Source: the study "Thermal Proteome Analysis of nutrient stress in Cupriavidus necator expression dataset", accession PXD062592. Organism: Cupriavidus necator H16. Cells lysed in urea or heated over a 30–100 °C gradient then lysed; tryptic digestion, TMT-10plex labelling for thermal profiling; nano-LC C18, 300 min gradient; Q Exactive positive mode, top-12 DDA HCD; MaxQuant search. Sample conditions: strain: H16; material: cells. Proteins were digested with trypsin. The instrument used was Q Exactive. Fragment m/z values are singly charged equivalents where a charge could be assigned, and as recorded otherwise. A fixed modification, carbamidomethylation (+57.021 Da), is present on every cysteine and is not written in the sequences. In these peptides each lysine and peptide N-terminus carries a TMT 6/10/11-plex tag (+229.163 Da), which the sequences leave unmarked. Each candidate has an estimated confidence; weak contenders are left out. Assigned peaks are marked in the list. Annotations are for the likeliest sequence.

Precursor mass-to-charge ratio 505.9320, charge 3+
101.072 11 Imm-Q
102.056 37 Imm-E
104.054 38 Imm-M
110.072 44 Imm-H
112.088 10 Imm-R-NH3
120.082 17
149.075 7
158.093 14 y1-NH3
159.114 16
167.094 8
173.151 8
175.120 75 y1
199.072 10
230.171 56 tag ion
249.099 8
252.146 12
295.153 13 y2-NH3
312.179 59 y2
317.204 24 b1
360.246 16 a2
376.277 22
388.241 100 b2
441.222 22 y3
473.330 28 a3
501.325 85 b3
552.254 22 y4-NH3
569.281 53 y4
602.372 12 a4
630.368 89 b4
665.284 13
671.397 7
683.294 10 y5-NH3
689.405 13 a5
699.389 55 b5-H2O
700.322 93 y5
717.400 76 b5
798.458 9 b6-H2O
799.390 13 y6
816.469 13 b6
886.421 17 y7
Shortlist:
1. SAIESVMQEHR: 0.99
Modified residues: only the fixed ones
Elemental formula: C60[13C]4H107N18[15N]O21S
Monoisotopic mass: 1514.7714 Da
Explained intensity: 90%
Species: Cupriavidus necator
Observed mass: 1514.774 Da